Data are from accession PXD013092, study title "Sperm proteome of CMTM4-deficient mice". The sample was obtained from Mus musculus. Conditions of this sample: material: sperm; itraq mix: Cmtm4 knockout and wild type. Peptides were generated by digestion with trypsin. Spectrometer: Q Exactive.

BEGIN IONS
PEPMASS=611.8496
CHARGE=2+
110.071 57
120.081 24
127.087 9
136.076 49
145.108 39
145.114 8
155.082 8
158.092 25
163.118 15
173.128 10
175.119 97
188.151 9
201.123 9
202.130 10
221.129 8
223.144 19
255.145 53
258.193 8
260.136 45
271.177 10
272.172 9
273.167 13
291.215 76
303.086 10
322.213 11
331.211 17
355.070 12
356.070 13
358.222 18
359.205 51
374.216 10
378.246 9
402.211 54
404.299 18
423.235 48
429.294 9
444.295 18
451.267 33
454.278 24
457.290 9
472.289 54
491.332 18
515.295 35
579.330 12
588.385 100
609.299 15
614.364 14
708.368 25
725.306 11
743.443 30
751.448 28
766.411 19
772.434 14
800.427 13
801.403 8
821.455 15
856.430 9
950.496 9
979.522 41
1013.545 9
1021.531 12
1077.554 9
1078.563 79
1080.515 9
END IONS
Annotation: {"175.119": "y1", "451.267": "y3", "766.411": "y6", "979.522": "y8", "358.222": "b2", "457.290": "b3", "772.434": "b6", "158.092": "y1-NH3", "271.177": "y2-NH3", "429.294": "a3", "136.076": "immonium Y", "145.108": "intact tag"}
Possible peptides:
- (+144.10)-VNVTVDYIR, probability 98%
Mods: an iTRAQ 4-plex tag on the N-terminus; Molecular formula: C52[13C]3H91N14[15N]O16; Calculated mass: 1221.6839 Da; Mass error: +0.6 ppm; Share of listed intensity explained: 23%; Backbone bonds with an ion: 5 of 8; Protein: Staphylococcal nuclease domain-containing protein 1 (Snd1, Q78PY7); Protein positions: 415-423; Protein's organism: Mus musculus; Neutral mass: 1221.685 Da